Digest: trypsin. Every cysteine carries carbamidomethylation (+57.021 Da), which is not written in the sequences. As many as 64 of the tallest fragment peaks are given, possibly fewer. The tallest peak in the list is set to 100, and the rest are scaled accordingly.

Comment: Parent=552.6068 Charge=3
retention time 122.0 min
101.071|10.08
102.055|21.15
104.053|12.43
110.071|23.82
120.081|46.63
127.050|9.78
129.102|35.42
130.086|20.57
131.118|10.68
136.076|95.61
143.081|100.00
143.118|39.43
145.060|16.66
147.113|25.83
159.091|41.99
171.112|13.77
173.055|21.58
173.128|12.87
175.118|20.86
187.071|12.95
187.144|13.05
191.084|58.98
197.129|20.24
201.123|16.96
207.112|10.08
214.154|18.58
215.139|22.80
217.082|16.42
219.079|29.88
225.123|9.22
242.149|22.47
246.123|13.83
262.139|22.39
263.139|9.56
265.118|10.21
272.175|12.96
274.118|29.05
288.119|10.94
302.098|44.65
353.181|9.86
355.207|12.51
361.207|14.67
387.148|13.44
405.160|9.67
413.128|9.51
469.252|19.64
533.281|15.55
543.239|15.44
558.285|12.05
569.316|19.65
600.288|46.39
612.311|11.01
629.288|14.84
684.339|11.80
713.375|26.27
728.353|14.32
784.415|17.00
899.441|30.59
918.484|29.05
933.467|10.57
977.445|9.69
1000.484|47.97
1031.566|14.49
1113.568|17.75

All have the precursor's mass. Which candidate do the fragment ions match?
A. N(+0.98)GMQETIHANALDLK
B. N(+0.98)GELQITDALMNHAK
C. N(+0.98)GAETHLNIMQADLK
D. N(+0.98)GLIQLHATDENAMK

(B)

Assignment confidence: fairly confident, 95%
Fragment assignments:
| m/z | ion |
|---|---|
| 101.071 | Imm-Q |
| 102.055 | Imm-E |
| 104.053 | Imm-M |
| 110.071 | Imm-H |
| 129.102 | y1-H2O+ |
| 130.086 | y1-NH3+ |
| 145.060 | a2+ |
| 147.113 | y1+ |
| 173.055 | b2+ |
| 201.123 | y2-NH3+ |
| 288.119 | int(TDA) |
| 302.098 | b3+ |
| 355.207 | y3+ |
| 469.252 | y4+ |
| 543.239 | b5+ |
| 600.288 | y5+ |
| 612.311 | y11-H2O++ |
| 713.375 | y6+ |
| 784.415 | y7+ |
| 899.441 | y8+ |
| 1000.484 | y9+ |
| 1113.568 | y10+ |